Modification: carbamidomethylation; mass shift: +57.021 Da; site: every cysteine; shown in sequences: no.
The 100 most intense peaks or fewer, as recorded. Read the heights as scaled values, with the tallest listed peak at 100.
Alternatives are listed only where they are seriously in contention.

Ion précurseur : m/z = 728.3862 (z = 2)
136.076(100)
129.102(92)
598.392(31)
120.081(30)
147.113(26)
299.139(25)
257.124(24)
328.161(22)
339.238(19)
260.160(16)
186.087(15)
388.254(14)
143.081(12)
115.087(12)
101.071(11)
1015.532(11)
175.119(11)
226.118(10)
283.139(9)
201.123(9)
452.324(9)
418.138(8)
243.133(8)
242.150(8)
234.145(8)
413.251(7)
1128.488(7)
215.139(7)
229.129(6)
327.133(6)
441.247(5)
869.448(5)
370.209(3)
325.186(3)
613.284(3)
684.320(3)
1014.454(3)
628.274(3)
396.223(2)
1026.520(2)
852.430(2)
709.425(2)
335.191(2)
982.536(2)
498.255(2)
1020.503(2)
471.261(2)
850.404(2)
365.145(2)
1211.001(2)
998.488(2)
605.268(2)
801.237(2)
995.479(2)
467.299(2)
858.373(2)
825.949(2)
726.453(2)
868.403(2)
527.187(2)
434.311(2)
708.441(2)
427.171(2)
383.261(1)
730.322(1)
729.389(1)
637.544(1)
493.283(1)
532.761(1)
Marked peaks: y5 = 598.39, b4 = 257.12, b5 = 328.16, internal-PLK = 339.24, y2 = 260.16, internal-AGG = 186.09, y3 = 388.25, b2 = 143.08, a2 = 115.09, Q immonium = 101.07, y8 = 1015.53, internal-PLKL = 452.32, internal-CEQ = 418.14, y2-17 = 243.13, y2-18 = 242.15, a6 = 413.25, a4 = 229.13, b6 = 441.25, y6-17 = 709.43, y8-17 = 998.49, internal-QPLK = 467.30, b9 = 858.37, y6 = 726.45, b8 = 730.32
Possible peptides:
- AAGGAICEQPLKLQ (confidence 0.99)
Formula: C62H106N18O20S
Error: +1.9 ppm
Matched intensity: 38%
Backbone bonds with an ion: 8 of 13
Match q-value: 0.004
Measured neutral mass: 1454.758 Da

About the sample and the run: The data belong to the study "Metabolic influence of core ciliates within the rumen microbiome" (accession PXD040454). The specimen is from Capra hircus. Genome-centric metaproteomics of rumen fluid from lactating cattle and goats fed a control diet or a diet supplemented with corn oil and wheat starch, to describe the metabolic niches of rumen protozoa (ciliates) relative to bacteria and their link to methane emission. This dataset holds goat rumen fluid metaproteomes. Sample details: material: rumen fluid. The peptides result from digestion with trypsin. Spectra from Q Exactive HF.